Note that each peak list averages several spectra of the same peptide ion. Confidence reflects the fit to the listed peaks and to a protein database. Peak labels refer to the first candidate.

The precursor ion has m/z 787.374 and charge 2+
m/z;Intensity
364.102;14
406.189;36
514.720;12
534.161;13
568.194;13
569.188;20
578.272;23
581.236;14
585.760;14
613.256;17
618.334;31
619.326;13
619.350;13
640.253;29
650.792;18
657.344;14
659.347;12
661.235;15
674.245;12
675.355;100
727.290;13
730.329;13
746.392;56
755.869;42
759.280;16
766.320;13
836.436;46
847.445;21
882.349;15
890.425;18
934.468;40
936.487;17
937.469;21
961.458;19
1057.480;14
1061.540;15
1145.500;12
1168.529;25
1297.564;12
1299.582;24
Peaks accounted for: y6 at 618.33; y7 at 675.36; y8 at 746.39; y9 at 847.45; y10 at 934.47; y12 at 1168.53; y13 at 1297.56; b3 at 406.19; b5 at 640.25; b6 at 727.29; y7-18 at 657.34; y6 iso1 at 619.33
Candidates, best first:
#1 YLESM[Oxidation]STAGPTTTAK, 0.99
Monoisotopic mass: 1572.7341 Da; Intensity explained: 44%; Order not fixed by the main ion series: Y1-L2, S4-M5, P10-K15

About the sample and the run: The analysed material came from Zea mays. Fragmentation type: CID.